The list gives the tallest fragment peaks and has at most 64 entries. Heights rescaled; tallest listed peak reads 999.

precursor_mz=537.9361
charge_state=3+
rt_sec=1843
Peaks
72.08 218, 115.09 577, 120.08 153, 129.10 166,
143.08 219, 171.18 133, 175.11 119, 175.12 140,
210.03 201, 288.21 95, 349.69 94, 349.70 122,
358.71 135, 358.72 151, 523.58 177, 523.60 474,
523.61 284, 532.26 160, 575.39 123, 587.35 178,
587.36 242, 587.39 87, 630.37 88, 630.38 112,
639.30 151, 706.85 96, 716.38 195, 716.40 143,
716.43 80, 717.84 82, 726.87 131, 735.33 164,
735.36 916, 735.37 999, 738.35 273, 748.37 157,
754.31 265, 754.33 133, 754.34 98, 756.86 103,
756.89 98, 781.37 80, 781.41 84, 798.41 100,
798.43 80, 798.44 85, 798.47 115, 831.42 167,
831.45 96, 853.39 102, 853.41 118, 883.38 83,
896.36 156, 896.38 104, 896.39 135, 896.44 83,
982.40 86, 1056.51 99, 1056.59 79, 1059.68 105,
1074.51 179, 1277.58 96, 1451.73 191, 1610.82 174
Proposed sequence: [+43.0058]-VGYRFDDEGNKIR - likely
Peak identities:
  72.08 V immonium
  115.09 a1
  120.08 F immonium
  143.08 b1
  175.12 y1
  288.21 y2
  349.70 y6-H2O++
  358.71 y6++
  532.26 precursor-NH3+++
  587.36 y5
  706.85 y11++
  716.40 y6
  735.36 y12++
  781.37 b6
  896.39 b7
  1451.73 y12-H2O

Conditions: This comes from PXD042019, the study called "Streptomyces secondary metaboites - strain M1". The sample was sourced from Streptomyces globisporus. The sample: strain: M1 (rhizosphere isolate); material: mycelium (intracellular proteins); time: 3 days; extract: tryptic/Lys-C peptides of TCA-precipitated protein. Peptides were produced with trypsin as the protease. Spectra were acquired on TripleTOF 5600.